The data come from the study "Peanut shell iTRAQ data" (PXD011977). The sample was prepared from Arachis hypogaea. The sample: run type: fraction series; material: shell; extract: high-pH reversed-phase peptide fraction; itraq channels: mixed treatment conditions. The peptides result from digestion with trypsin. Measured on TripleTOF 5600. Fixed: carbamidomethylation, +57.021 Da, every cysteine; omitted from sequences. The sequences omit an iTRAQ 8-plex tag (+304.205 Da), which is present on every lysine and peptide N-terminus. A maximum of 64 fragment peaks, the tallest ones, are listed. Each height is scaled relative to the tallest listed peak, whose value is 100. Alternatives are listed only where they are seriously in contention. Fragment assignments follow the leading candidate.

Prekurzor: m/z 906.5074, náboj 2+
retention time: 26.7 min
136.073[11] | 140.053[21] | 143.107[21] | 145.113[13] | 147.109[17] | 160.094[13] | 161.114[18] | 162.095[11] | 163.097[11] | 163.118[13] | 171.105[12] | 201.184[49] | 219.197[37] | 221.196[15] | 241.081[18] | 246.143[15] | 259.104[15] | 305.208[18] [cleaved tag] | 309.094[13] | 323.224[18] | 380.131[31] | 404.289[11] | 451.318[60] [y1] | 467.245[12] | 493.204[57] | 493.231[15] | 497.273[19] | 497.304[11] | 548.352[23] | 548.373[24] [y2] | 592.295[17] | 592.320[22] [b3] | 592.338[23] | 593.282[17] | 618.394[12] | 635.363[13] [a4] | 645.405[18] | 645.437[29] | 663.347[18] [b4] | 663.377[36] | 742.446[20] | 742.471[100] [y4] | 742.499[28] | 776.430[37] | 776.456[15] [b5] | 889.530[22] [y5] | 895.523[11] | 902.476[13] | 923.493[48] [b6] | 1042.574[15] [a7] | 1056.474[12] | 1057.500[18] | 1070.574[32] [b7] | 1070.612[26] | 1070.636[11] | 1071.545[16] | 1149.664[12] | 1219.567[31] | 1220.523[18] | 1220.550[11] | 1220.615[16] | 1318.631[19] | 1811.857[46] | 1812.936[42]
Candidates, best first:
  TADAIFFPPPK: 90%
PTMs: only the fixed ones
Cleavages seen: 7 of 10
Precursor neutral mass: 1811.000 Da